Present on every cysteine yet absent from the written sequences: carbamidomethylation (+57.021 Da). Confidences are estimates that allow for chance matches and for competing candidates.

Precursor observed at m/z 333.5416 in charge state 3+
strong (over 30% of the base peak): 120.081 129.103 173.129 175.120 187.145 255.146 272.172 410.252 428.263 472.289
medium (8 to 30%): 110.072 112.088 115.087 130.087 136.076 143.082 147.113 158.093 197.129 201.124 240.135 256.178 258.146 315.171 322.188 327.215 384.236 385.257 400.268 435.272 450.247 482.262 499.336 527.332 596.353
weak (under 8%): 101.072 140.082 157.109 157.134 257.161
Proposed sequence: VRATVSLPR, probability 0.45; else VRATSVLPR, probability 0.25
Measured neutral mass: 997.603 Da
Peaks accounted for (top candidate): y1 175.120, y2 272.172, y3 385.257, y4 472.289, b2 256.178, b3 327.215, b4 428.263, b5 527.332, y1-H2O 157.109, y1-NH3 158.093, y2-NH3 255.146, b4-H2O 410.252, b6-H2O 596.353, a4 400.268, a5 499.336, internal TV-CO 173.129, internal TV 201.124, imm. R-NH3 112.088

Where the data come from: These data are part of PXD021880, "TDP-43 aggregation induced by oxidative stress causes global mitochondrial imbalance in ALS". The material is from Mus musculus. For digestion, trypsin was used. The mass spectrometer was Q Exactive HF. Processing: isotope clusters collapsed and converted to charge 1; other peaks left as measured.